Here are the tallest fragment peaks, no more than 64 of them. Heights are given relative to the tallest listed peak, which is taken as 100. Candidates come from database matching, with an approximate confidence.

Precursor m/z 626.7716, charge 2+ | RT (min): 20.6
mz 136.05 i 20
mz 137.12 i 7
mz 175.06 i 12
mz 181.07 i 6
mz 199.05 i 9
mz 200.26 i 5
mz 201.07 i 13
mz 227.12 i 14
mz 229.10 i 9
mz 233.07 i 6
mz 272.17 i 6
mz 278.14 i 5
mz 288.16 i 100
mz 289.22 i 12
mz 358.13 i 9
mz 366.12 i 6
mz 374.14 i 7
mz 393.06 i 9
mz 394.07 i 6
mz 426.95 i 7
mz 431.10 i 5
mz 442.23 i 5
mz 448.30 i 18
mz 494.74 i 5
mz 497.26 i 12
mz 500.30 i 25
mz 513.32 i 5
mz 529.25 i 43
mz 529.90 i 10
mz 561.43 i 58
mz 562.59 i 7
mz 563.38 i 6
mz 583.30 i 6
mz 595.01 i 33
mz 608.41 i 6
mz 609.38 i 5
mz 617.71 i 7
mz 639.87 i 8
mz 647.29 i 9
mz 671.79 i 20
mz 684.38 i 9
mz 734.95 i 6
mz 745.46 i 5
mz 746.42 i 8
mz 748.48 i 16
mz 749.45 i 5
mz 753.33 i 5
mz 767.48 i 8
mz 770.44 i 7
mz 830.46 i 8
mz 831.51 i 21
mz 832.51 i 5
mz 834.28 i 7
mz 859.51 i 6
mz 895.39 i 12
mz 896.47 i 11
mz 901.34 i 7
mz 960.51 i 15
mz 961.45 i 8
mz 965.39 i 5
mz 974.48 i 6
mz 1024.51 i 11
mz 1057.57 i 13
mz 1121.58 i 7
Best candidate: MPEM(ox)TM(ox)PDIR
P(correct): 99%
Mods: oxidation on M4 and oxidation on M6
Share of listed intensity explained: 41%
Bond coverage: 8 of 9
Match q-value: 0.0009
Protein match: Periaxin (Prx, O55103)
Residues: 648-657
Measured neutral mass: 1251.529 Da
Residues the ladder does not order: P7-D8
Fragment matches:
175.06	y1
201.07	a2
229.10	b2
288.16	y2
358.13	b3
448.30	y7++
500.30	y4
561.43	y9++
617.71	p-H2O++
647.29	y5
748.48	y6
749.45	y6 isotope
753.33	b6
895.39	y7
965.39	b8
1024.51	y8
1121.58	y9

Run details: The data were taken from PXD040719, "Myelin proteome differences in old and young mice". The sample is from Mus musculus. Conditions of this sample: strain: C57BL/6J; material: sciatic nerve myelin fraction (pooled nerves); extract: myelin isolated by sucrose gradient ultracentrifugation. The digestion used trypsin. Spectra from Orbitrap Fusion Lumos, fragmentation method HCD. The fragment scans are low resolution (about ±0.5 m/z).